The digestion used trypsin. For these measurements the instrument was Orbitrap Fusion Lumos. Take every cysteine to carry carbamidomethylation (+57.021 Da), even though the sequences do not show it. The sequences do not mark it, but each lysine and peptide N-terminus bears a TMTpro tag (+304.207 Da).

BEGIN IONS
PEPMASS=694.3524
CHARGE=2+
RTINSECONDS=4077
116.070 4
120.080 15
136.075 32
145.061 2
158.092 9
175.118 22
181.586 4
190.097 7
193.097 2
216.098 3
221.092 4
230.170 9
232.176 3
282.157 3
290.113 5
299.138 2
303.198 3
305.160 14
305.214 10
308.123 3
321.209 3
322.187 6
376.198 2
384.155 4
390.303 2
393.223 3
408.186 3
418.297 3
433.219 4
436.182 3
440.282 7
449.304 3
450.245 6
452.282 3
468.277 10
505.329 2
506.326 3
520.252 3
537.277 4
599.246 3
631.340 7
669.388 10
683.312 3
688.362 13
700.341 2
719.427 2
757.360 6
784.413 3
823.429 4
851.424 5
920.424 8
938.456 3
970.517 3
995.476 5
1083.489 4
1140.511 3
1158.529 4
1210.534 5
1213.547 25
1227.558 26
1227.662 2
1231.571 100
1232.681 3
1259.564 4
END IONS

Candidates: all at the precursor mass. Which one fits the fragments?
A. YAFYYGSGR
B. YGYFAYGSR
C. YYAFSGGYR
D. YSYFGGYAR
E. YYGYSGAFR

E, i.e. YYGYSGAFR.

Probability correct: 0.99
Matched peaks: imm. F (120.080) | imm. Y (136.075) | y_1-NH3 (158.092) | y_1 (175.118) | internal-SGA (216.098) | internal-GYS-H2O (290.113) | y_2-NH3 (305.160) | whole tag (305.214) | internal-GYS (308.123) | y_2 (322.187) | y_3-NH3 (376.198) | internal-YGY (384.155) | y_3 (393.223) | y_4-NH3 (433.219) | a_1 (440.282) | y_4 (450.245) | b_1 (468.277) | y_5-NH3 (520.252) | y_5 (537.277) | b_2 (631.340) | y_6-NH3 (683.312) | b_3 (688.362) | y_6 (700.341) | y_7 (757.360) | a_4 (823.429) | b_4 (851.424) | y_8 (920.424) | b_5 (938.456) | b_6 (995.476)